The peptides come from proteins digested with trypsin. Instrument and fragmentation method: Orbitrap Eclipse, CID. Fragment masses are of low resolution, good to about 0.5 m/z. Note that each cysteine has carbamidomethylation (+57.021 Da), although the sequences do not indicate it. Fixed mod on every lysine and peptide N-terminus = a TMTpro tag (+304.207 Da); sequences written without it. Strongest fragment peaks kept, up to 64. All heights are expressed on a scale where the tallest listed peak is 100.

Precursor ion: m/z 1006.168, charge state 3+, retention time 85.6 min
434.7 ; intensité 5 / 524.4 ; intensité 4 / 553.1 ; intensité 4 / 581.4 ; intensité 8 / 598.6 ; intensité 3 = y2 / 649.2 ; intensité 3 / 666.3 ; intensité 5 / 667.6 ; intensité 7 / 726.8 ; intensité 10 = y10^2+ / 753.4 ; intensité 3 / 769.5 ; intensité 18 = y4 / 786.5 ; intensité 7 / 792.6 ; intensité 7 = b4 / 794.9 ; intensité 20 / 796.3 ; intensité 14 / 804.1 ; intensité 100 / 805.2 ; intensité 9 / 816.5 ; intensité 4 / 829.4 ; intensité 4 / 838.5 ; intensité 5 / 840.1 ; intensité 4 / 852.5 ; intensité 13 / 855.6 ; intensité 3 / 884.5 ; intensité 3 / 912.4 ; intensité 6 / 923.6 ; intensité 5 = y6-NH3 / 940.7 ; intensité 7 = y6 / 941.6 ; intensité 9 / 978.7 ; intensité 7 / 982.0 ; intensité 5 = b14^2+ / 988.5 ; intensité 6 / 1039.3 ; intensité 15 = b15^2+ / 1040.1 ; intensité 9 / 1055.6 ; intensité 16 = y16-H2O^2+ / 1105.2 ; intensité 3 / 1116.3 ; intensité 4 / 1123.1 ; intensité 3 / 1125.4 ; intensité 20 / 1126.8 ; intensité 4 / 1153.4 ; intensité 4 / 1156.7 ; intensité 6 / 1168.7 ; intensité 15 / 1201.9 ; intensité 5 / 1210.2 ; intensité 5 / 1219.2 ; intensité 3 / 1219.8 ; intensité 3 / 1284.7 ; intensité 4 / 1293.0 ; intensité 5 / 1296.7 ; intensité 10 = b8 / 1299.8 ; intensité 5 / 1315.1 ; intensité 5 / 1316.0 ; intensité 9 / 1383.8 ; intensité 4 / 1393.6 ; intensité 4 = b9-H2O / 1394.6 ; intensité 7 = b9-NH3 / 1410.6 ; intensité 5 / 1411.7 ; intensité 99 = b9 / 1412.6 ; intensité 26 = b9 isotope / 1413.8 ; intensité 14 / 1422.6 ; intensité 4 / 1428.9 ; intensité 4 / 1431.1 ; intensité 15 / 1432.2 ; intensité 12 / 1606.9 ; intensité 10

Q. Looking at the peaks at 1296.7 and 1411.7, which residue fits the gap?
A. A residue mass of 115.0, that of aspartate (D), matches the observed gap of 115.0.

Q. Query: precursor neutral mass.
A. M = (m/z − 1.00728) × 3 = 3015.482 Da.

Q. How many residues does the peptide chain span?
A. Peptide length = 21 residues.

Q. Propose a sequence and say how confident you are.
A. EFPNPEMFDPGHFLNGNGNFK
Match confidence: very high